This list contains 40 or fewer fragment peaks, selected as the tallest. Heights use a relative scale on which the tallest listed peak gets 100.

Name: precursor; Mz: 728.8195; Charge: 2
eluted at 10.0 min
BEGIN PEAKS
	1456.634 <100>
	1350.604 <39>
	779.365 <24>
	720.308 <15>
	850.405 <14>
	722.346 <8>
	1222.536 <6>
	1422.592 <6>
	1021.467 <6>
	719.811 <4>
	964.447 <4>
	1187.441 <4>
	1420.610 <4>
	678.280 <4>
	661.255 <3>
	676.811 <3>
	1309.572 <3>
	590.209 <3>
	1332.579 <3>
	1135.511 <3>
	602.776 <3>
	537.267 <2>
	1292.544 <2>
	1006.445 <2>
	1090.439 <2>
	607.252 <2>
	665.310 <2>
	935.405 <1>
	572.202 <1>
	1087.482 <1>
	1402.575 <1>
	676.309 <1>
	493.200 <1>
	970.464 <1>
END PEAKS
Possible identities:
  FSSNGNAGGGASTAMK	0.99
Modifications: none; Elemental formula: C58H93N19O23S; Precursor mass error: -11.5 ppm; Explained intensity: 70%; Bond coverage: 9 of 15; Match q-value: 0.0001; From protein: Defective in cullin neddylation protein (PDIGIT_LOCUS14419, A0A9W4XUL1); Protein positions: 221-236; Stretches of unproven order: G9-A11, S12-K16
What each peak is: 537.27: y5, 722.35: y8, 779.37: y9, 850.41: y10, 964.45: y11, 1021.47: y12, 1135.51: y13, 1222.54: y14, 1309.57: y15, 493.20: b5, 678.28: b7, 661.26: b7-NH3, 1090.44: b13-H2O, 720.31: p-NH3^2, 1456.63: p

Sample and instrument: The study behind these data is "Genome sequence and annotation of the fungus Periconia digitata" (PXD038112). Sample origin: Periconia digitata. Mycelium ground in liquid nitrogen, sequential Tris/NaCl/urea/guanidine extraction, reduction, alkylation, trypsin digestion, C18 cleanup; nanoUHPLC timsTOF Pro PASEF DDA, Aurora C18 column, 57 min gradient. Conditions of this sample: strain: Y3 (CNCM I-4278); material: mycelium. The protease used was trypsin. MS/MS acquired on timsTOF Pro.